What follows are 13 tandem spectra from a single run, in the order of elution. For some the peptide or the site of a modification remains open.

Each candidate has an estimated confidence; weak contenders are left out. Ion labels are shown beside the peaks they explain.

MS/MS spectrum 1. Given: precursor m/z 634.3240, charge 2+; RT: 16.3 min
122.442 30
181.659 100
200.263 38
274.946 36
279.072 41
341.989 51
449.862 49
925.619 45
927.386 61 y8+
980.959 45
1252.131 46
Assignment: VIKEHANDEGR
Confidence: 0.60
Also possible: -

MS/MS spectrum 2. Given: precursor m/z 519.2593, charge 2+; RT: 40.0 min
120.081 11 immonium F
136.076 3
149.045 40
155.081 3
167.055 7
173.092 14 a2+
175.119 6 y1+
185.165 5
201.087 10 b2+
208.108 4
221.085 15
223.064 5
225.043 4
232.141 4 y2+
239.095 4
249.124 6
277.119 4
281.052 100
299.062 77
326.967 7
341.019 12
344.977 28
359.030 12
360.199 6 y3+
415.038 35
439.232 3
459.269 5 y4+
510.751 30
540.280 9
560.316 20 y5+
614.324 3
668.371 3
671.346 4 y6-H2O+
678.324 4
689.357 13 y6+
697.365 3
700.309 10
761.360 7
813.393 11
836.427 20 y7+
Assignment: AEFETVQGR picked at isotope +1
Confidence: 0.90
Also possible: -

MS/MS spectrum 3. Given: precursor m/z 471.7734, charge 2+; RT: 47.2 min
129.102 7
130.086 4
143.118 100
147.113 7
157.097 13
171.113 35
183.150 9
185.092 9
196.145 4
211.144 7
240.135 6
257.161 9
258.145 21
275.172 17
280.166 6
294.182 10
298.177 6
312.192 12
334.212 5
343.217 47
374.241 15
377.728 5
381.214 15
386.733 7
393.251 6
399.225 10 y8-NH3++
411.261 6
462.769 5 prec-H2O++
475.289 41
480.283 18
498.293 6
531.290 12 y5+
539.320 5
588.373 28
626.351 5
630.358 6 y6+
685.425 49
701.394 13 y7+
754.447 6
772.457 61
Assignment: QLAVAVEGR
Confidence: 0.90
Also possible: -
Probably mixed in: AVSPLTVQK (2+), giving y1+ 147.11, b2+ 171.11, b3+ 258.15, y2+ 275.17, y3+ 374.24, y4+ 475.29, y5+ 588.37, y6+ 685.43, y7+ 772.46

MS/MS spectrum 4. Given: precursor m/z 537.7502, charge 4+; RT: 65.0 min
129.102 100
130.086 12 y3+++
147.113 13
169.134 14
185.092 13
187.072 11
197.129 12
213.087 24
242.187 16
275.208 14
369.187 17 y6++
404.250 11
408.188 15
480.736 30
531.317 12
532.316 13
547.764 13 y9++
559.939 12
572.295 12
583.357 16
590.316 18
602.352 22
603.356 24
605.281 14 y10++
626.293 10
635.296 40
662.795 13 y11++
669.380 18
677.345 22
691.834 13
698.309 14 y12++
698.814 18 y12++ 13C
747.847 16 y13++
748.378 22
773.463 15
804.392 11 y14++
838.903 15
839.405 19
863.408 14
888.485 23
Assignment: SGVC[+57.0215]HIVADDELDAYDRGR
Confidence: 0.90
Also possible: -

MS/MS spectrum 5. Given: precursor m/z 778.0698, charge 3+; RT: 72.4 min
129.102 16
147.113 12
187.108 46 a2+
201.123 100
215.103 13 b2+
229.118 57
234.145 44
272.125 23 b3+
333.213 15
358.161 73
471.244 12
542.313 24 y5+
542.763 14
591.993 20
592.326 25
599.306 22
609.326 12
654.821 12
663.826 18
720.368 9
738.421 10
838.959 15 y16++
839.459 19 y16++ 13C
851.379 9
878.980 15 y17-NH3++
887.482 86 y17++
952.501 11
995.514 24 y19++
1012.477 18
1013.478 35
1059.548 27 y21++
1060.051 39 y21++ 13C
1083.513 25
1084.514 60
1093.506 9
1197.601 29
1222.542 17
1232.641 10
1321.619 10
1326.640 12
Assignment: DVGASEPPVAATQEIPIDGGRPR
Confidence: 0.90
Also possible: -
Probably mixed in: DLELAC[+57.0215]DKFEVSK (2+), giving y1+ 147.11, b2+ 229.12, y2+ 234.15, y3+ 333.21, b3+ 358.16, b4+ 471.24, y5+ 609.33, y8+ 1012.48, y9+ 1083.51

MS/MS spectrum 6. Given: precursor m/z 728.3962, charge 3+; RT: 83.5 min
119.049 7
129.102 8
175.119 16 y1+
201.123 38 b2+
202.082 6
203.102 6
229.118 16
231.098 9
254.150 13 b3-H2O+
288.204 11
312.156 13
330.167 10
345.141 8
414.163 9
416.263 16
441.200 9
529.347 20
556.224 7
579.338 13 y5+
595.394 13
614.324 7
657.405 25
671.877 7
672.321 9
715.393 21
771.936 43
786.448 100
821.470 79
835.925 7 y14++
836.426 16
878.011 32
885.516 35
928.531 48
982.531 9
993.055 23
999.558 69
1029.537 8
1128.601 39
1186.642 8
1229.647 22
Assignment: VTALKPNELVEWSHPLGHR
Confidence: 0.60
Also possible: -
Probably mixed in: DLTENVEQLQIR (2+), giving b2+ 229.12, y2+ 288.20, b3+ 330.17, y3+ 416.26, y4+ 529.35, y5+ 657.41, b6+ 672.32, y6+ 786.45, y7+ 885.52, y8+ 999.56, y9+ 1128.60, y10+ 1229.65

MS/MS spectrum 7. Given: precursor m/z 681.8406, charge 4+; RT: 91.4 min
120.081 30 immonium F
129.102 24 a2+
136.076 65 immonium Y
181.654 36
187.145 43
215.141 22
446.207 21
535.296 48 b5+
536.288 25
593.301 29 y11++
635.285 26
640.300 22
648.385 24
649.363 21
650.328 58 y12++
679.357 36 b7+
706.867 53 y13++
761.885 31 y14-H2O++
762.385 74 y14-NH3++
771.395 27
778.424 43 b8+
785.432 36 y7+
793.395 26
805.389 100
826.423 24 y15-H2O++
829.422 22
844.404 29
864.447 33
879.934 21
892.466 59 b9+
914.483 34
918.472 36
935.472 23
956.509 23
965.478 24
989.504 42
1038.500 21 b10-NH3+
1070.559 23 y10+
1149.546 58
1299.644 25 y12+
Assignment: GVHQLSGVNYEQINDDGLHISFGPK
Confidence: 0.90
Also possible: -

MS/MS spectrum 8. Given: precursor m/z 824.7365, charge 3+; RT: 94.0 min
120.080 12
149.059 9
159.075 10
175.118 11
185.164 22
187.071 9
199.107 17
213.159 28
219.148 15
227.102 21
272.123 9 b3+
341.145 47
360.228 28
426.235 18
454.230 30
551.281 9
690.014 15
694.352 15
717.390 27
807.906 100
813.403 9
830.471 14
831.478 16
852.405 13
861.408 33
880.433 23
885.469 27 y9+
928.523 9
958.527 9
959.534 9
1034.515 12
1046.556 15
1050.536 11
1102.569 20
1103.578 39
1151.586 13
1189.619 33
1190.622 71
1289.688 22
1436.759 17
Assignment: DGVVATVAAGALDETGC[+57.0215]PEVVDAAGK
Confidence: 0.60
Also possible: -
Probably mixed in: IVFVSGSQLGAELATR (2+), giving y1+ 175.12, b2+ 213.16, b3+ 360.23, y7+ 717.39, y8+ 830.47, y9+ 958.53, y12+ 1189.62

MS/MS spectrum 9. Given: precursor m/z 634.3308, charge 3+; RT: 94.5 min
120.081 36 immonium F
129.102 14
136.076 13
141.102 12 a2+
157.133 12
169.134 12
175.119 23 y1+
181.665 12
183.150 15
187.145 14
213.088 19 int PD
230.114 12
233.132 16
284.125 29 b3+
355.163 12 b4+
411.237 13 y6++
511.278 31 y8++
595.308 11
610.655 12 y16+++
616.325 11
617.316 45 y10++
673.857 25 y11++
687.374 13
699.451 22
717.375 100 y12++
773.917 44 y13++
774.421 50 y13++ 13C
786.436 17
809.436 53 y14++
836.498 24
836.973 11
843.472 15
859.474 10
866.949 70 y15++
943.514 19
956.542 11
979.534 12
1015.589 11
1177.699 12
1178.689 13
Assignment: APDALSLPDAELRETFR
Confidence: 0.99
Also possible: -

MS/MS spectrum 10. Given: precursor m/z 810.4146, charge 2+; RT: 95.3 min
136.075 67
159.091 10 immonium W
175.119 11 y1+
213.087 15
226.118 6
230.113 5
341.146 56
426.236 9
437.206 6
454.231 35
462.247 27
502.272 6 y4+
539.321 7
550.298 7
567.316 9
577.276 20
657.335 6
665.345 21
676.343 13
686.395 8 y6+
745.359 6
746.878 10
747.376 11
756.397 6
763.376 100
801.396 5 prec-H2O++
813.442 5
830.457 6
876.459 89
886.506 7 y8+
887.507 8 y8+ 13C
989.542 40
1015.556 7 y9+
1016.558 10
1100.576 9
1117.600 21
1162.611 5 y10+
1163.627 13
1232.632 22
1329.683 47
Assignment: AEAWFETVAIAQQR
Confidence: 0.90
Also possible: -
Probably mixed in: GAYPDQLISVDTWR (2+), giving y3+ 462.25, y4+ 577.28, y5+ 676.34, y6+ 763.38, y7+ 876.46, y8+ 989.54, y9+ 1117.60, y10+ 1232.63, y11+ 1329.68

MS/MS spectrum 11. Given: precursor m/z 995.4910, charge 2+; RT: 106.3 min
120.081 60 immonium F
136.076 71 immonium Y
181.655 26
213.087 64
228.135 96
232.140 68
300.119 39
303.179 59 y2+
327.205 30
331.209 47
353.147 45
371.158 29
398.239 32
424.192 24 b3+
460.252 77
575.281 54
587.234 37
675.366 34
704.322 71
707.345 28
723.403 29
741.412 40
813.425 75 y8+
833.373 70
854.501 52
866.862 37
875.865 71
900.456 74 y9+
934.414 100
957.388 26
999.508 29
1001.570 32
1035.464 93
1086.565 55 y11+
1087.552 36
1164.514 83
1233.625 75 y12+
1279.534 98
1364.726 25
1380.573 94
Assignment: YLM[+15.9949]FSVFSVSPGALGDQR
Confidence: 0.90
Also possible: -
Probably mixed in: VQVALTELFAYPDSATDETTEEDEVGR (3+), giving b2+ 228.14, y2+ 232.14, b3+ 327.21, y3+ 331.21, b4+ 398.24, y4+ 460.25, y5+ 575.28, y6+ 704.32, b7+ 741.41, y7+ 833.37, b8+ 854.50, y8+ 934.41, b9+ 1001.57, y9+ 1035.46, y10+ 1164.51, y11+ 1279.53, y12+ 1380.57

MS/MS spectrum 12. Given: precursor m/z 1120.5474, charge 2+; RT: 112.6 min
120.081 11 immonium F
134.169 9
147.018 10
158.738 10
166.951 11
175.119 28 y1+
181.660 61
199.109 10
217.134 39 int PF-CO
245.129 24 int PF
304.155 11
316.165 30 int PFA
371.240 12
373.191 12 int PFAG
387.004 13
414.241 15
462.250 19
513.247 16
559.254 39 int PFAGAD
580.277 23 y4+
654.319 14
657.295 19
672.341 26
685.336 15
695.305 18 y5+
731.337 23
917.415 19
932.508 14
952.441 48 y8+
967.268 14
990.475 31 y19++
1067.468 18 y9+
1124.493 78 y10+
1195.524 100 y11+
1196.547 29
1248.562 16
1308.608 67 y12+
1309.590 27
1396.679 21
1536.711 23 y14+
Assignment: FLPFAGADILAGDSAVDEFER
Confidence: 0.99
Also possible: -

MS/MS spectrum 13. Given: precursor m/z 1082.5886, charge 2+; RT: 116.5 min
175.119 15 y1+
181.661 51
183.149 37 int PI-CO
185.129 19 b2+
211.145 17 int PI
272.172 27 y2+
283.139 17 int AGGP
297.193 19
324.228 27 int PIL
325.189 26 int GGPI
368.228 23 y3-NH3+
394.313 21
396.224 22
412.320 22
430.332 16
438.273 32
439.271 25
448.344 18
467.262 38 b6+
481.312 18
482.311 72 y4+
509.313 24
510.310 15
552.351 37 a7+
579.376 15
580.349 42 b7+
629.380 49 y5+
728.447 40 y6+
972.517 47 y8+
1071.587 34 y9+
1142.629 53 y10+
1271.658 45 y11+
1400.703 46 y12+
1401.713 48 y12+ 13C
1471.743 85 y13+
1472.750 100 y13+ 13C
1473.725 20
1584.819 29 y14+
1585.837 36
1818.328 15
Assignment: IAAGGPILAEEAVEDVFPLPR
Confidence: 0.99
Also possible: -

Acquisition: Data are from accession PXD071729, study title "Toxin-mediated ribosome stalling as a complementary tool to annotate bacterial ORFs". The biological material was derived from Mycobacterium tuberculosis H37Rv. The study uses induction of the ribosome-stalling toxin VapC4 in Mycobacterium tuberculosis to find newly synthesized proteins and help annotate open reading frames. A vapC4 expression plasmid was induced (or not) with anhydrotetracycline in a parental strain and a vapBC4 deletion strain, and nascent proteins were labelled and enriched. The enzyme used for digestion was trypsin. Recorded on Orbitrap Eclipse.